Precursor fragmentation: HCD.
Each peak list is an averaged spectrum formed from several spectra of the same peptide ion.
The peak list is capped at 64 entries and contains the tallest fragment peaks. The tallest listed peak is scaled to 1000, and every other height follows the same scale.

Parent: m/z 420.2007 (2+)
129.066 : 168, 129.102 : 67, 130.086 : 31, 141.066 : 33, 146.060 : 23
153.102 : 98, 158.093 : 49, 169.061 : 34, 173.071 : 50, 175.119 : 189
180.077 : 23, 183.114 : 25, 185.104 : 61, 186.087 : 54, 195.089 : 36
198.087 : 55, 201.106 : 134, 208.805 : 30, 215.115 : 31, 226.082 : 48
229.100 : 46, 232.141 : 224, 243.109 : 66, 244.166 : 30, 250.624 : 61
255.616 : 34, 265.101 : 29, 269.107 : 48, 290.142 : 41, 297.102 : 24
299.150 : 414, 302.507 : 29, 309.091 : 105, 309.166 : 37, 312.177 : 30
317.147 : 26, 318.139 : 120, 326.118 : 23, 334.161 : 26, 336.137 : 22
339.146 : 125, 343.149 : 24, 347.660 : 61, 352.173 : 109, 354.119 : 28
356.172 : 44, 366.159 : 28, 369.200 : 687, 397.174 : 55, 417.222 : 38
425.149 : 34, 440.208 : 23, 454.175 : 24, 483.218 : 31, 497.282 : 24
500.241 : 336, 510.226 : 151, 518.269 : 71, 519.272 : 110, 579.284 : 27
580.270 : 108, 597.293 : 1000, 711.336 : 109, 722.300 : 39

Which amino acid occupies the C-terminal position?
Arginine, i.e. R.

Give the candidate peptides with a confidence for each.
GANPMHGR
Confidence: 0.99

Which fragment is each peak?
y1 (175.119) | y2 (232.141) | y3 (369.200) | y4 (500.241) | y4^2 (250.624) | y5 (597.293) | y5^2 (299.150) | y6 (711.336) | y6^2 (356.172) | b2 (129.066) | b3 (243.109) | y1-NH3 (158.093) | y3-NH3 (352.173) | y4-NH3 (483.218) | y5-NH3 (580.270) | y6-NH3^2 (347.660) | b3-NH3 (226.082) | b5-NH3 (454.175) | a3 (215.115) | int(AN) (186.087) | int(HG) (195.089) | int(PM-CO) (201.106) | int(PM) (229.100) | int(MH) (269.107) | int(NPM) (343.149) | int(PMH) (366.159)

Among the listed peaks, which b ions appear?
b2 and b3.

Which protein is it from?
Formate acetyltransferase 1 (pflB, P09373), residues 633 to 640; it is shared, with other genes numbering 1.